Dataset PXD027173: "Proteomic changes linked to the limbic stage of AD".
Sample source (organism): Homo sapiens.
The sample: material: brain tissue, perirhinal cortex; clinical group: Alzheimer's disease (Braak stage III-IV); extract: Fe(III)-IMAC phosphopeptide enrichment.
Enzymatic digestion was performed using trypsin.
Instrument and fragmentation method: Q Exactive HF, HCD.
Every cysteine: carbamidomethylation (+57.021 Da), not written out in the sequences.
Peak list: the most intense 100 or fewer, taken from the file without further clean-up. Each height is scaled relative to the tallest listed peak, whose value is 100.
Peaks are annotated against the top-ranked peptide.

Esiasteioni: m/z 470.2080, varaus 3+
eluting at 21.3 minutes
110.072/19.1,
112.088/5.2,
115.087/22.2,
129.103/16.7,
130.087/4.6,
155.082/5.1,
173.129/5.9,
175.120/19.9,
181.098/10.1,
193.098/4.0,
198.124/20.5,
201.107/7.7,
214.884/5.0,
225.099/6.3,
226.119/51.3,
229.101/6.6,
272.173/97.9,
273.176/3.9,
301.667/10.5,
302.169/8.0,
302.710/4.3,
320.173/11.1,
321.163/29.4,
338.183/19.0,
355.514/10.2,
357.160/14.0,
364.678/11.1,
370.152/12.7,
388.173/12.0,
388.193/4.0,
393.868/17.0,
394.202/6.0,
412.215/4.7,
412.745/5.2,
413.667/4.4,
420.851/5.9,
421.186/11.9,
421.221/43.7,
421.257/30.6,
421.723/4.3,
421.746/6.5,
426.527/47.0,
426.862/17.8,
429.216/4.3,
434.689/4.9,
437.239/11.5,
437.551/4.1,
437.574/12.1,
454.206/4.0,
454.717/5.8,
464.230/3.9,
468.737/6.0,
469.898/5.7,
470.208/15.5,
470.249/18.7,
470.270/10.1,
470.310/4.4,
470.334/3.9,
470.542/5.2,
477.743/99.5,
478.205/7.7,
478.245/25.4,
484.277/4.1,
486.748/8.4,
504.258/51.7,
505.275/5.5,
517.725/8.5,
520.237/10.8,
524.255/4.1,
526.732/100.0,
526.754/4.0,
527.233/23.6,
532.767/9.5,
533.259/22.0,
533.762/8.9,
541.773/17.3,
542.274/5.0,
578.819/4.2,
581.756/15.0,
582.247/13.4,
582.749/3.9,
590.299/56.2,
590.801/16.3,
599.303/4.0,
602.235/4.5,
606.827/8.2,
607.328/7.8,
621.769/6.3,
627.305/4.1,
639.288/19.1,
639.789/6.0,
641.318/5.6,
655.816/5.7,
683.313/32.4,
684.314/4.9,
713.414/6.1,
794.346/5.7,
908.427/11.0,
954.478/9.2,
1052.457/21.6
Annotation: 526.732 y9 2+, 477.743 y9-H3PO4 2+, 272.173 y2, 590.299 y11-H3PO4 2+, 226.119 int(PQ), 426.527 y11 3+, 478.245 y9-H3PO4 2+ isotope, 527.233 y9 2+ isotope, 1052.457 y9, 198.124 int(PQ-CO), 175.120 y1, 639.288 y11 2+, 426.862 y11 3+ isotope, 541.773 y10-H3PO4 2+, 590.801 y11-H3PO4 2+ isotope, 470.208 precursor 3+, 581.756 y10-H2O 2+, 357.160 b3, 582.247 y10-NH3 2+, 520.237 b10-H3PO4 2+, 954.478 y9-H3PO4, 517.725 y9-H2O 2+, 478.205 y8 2+, 201.107 a2, 229.101 b2, 639.789 y11 2+ isotope, 112.088 R-NH3 immonium, 542.274 y10-H3PO4 2+ isotope, 434.689 y7 2+, 429.216 y8-H3PO4 2+, 437.551 precursor-H3PO4 3+, 388.193 int(SSGR), 273.176 y2 isotope, 582.749 y10-NH3 2+ isotope
Peptide candidates:
#1 MPQPSSGRES(ph)PR (very likely, 95%)
Mods: phosphorylation on S10 | Chemical formula: C53H90N19O22PS | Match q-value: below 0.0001 | From protein: NADH dehydrogenase [ubiquinone] flavoprotein 3, mitochondrial (NDUFV3, P56181) | Species: Homo sapiens